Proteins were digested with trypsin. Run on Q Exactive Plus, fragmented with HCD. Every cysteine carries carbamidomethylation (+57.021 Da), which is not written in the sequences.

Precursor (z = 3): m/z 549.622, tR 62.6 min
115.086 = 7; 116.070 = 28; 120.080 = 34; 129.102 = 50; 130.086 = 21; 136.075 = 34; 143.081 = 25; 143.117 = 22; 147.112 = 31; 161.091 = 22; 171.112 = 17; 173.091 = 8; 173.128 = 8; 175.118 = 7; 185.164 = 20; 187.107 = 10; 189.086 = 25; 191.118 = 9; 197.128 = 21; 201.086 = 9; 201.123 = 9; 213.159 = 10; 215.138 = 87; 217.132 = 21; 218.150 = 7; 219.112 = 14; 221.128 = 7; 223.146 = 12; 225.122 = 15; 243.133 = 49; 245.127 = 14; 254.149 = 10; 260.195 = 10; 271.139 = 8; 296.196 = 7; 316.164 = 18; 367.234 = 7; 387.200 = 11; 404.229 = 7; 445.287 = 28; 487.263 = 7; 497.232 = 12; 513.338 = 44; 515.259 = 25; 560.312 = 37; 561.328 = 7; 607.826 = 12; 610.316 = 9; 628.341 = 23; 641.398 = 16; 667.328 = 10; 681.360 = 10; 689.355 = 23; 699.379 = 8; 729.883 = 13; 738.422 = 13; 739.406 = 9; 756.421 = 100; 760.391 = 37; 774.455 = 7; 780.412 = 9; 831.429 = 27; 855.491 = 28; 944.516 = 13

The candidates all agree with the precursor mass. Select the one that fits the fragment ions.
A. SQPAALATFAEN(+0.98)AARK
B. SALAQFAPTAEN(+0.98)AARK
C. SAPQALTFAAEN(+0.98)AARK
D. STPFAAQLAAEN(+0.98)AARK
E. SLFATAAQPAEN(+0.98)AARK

D

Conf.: 0.99
Interpreted peaks: y1-H2O at 129.102; y7 at 760.391; y5 at 560.312; imm(F) at 120.080; y1 at 147.112; y4 at 445.287; y8 at 831.429; internal PFAAQ at 515.259; b2 at 189.086; internal PFAAQL at 628.341; y6 at 689.355; a2 at 161.091; y1-NH3 at 130.086; internal PFA at 316.164; y14^2 at 729.883; y9 at 944.516; y4^2 at 223.146; y12^2 at 607.826; internal PFAA at 387.200; y13^2 at 681.360; y15^2 at 780.412; internal AAQ at 271.139